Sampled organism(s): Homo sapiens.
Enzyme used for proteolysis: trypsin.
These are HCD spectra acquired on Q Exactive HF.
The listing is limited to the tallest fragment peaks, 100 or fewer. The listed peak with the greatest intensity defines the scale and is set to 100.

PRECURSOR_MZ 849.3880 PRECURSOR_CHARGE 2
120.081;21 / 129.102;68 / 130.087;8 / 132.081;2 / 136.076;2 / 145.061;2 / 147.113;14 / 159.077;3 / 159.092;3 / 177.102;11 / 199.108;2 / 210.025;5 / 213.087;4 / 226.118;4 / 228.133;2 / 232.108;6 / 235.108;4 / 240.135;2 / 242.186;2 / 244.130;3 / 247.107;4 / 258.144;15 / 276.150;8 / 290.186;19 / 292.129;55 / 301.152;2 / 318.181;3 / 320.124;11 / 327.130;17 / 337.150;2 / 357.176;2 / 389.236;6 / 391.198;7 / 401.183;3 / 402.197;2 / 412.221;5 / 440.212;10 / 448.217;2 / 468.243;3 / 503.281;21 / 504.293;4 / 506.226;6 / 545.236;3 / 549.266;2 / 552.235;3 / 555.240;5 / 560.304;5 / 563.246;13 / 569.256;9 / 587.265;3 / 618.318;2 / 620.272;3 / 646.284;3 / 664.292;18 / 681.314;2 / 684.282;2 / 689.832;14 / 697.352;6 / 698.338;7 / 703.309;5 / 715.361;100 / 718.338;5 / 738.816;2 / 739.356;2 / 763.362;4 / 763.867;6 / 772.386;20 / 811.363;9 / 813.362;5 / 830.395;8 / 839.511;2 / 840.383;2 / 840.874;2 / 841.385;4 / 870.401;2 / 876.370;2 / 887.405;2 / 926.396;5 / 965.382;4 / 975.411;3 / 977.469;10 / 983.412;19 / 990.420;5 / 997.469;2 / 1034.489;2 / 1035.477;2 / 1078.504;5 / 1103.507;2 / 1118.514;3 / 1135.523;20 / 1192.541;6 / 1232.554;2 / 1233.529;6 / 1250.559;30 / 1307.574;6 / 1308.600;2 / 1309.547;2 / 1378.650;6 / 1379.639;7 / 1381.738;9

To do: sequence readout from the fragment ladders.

Taking the precursor at m/z 849.3880 with its charge of 2+, we get a neutral mass of 1696.761 Da.

Series: y; read from: C-terminus; start: water plus a proton (19.018):
y1 147.113: +128.095 = K
y2 276.150: +129.037 = E
y3 389.236: +113.086 = L/I
y4 503.281: +114.045 = N
y5 618.318: +115.037 = D
y6 715.361: +97.043 = P
y7 830.395: +115.034 = D
y8 977.469: +147.074 = F
y9 1078.504: +101.035 = T
y10 1135.523: +57.019 = G
y11 1250.559: +115.036 = D
y12 1378.650: +128.091 = K
Whole peptide (MH+) minus the last y ion: 319.12 = an unread stretch

The b ladder begins at 1.007 (a proton) and is read from the N-terminus:
b ion 320.124: +319.117 = an unread stretch
b ion 448.217: +128.093 = K
b ion 563.246: +115.029 = D
b ion 620.272: +57.026 = G
b ion 983.412: +363.140 = an unread stretch
b ion 1309.547: +326.135 = perhaps Y + Y
Delta (MH+ - H2O - last b): 370.21 = an unread stretch

What the steps support is [gap 319.117]KDGTFDPDNLEK; they leave the rest open. Mass does not tell L from I, so L stands for either.

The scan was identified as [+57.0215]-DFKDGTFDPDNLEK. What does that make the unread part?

[+57.0215]-DF accounts for the 319.117 gap (calc. 319.117).
Total: 1696.758 Da calculated, 1696.761 Da from the precursor.

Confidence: 85%
Other candidates: D[+57.0215]FKDGTFDPDNLEK (prob. 5%)
Fragment annotation (first sequence):
147.11,y1
276.15,y2
389.24,y3
503.28,y4
618.32,y5
715.36,y6
830.40,y7
977.47,y8
1078.50,y9
1135.52,y10
1250.56,y11
1378.65,y12
689.83,y12++
763.36,y13++
320.12,b2
448.22,b3
563.25,b4
620.27,b5
983.41,b8
1309.55,b11
129.10,y1-H2O
130.09,y1-NH3
258.14,y2-H2O
697.35,y6-H2O
698.34,y6-NH3
813.36,y7-NH3
1118.51,y10-NH3
1232.55,y11-H2O
1233.53,y11-NH3
681.31,y12-NH3++
545.24,b4-H2O
703.31,b6-H2O
965.38,b8-H2O
145.06,a1
292.13,a2
840.38,precursor-H2O++
840.87,precursor-NH3++
159.08,int(GT)
213.09,int(DP)
228.13,int(NL)
244.13,int(KD)
301.15,int(KDG)
327.13,int(PDN)
357.18,int(NLE)
391.20,int(FKD)
402.20,int(KDGT)
440.21,int(PDNL)
569.26,int(PDNLE)
120.08,Imm-F
763.87,y13++ isotope